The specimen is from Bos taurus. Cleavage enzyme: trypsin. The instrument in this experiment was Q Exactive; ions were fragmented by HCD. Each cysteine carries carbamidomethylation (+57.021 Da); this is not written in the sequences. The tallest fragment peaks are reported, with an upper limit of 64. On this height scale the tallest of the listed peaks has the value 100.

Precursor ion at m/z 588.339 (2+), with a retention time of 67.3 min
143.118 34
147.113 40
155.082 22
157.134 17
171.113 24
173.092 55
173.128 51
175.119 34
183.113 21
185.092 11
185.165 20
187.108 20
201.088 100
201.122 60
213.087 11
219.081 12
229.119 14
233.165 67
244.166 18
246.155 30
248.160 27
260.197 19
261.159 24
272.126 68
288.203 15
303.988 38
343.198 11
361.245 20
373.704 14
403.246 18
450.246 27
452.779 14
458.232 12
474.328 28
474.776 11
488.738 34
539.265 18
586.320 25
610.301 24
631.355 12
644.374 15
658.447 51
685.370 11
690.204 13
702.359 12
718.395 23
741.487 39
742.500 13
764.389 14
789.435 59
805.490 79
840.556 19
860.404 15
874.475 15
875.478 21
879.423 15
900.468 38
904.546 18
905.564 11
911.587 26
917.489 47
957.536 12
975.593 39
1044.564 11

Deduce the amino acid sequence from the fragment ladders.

From precursor m/z 588.339 and charge 2+, the neutral mass comes to 1174.663 Da.

y ladder, starting at 19.018 for water plus a proton, read from the C-terminus:
y1 147.113: +128.095 = K
y2 248.160: +101.047 = T
y3 361.245: +113.085 = L/I
y4 474.328: +113.083 = L/I
y6 658.447: +184.119 = possibly A + L/I
y7 805.490: +147.043 = M(+15.99)
y8 904.546: +99.056 = V
y9 975.593: +71.047 = A
The last y ion falls 200.08 short of MH+, which corresponds to possibly A + E

b series read N-terminus first; origin at a proton (1.007):
b2 201.088: +200.081 = possibly A + E
b3 272.126: +71.038 = A
b? 702.359: +430.233 = a gap of unknown composition

From these steps alone: <200.081>AVM(+15.99)<184.119>LLTK. Any L could be I.

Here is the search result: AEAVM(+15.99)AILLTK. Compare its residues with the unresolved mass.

AE weighs 200.080, for the gap of 200.081.
AI weighs 184.121, for the gap of 184.119.
Its calculated mass is 1174.663 Da, and the precursor gives 1174.663.

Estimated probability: 99%
Peaks accounted for: 147.11 = y1, 248.16 = y2, 361.25 = y3, 474.33 = y4, 658.45 = y6, 805.49 = y7, 403.25 = y7²⁺, 904.55 = y8, 452.78 = y8²⁺, 975.59 = y9, 201.09 = b2, 272.13 = b3, 702.36 = b7, 741.49 = y7-CH4SO, 840.56 = y8-CH4SO, 911.59 = y9-CH4SO, 173.09 = a2